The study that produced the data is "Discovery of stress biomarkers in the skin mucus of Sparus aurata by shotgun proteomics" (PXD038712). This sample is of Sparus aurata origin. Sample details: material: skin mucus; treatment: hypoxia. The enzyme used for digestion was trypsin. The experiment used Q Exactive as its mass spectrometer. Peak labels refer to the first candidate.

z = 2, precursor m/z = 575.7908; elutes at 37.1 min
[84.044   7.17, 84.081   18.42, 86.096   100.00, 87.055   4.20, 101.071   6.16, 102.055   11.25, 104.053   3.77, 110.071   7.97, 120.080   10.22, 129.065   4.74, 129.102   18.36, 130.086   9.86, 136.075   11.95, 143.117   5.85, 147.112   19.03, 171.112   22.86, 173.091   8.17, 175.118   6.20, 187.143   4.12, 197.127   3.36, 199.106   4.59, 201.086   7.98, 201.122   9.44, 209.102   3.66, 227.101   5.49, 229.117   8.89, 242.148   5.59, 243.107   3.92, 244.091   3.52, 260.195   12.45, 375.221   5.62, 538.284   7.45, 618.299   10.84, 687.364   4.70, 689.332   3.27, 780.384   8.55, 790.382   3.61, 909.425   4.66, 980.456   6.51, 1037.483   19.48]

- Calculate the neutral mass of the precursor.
  Computed: 1149.567 Da. Method: (m/z − 1.00728) × 2.

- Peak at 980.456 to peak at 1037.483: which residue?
  The spacing comes out at 57.027. That corresponds to glycine (G), residue mass 57.021.

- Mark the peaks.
  E-H2O immonium at 84.04, K-NH3 immonium at 84.08, L/I immonium at 86.10, N immonium at 87.06, Q immonium at 101.07, E immonium at 102.06, internal GA at 129.07, y1-H2O at 129.10, y1-NH3 at 130.09, Y immonium at 136.08, a2 at 143.12, y1 at 147.11, b2 at 171.11, internal AE-CO at 173.09, internal AE at 201.09, internal DI-CO at 201.12, internal DI at 229.12, b3 at 242.15, internal NQ at 243.11, internal EN at 244.09, y2 at 260.20, y3 at 375.22, y4 at 538.28, y6 at 780.38, y7 at 909.43, y8 at 980.46, y9 at 1037.48

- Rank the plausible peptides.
  IGAENQYDIK - 0.99

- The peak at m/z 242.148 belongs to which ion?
  m/z 242.148 is labelled b3, which refers to the first 3 residues (IGA), charge 1+.

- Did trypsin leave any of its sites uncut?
  Missed cleavages: none.

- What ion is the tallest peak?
  For m/z 86.096, the assignment is L/I immonium: the immonium ion of leucine or isoleucine.